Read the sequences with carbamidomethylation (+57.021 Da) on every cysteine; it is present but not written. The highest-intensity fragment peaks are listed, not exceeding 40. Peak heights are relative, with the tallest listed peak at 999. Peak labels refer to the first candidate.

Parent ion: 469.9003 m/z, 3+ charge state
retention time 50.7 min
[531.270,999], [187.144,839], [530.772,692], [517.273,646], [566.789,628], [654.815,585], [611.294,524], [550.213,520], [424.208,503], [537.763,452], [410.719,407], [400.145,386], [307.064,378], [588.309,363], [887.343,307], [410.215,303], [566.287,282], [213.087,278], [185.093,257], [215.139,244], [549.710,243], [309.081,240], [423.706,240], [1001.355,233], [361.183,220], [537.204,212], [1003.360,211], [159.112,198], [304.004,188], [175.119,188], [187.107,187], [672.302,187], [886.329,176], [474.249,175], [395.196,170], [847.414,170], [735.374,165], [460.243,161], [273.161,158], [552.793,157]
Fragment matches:
175.119: y1 +R
273.161: y4^2 +DRV
395.196: y6^2 +ED
537.763: y9^2 +GLD
611.294: y10^2 +F
654.815: y11^2 +S
187.107: b2 +VS
159.112: a2
ID: VSFGLDEDDRVR (confident, 99%)
Modified residues: none | Monoisotopic mass: 1406.6790 Da | Intensity explained: 18% | Cleavages seen: 6 of 11 | Organism: Danio rerio | Precursor neutral mass: 1406.679 Da
Probably mixed in: TLFHNPHVNALPDGYEHHDE, 5+, precursor 469.22. Ions: b2 215.139, y3 400.145, y4 537.204, b7 847.414, y7 886.329, y8 1001.355

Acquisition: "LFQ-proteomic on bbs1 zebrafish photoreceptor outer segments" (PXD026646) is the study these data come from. The biological material was derived from Danio rerio. Digestion protease: trypsin. The spectra come from Q Exactive HF, and fragmentation was by HCD.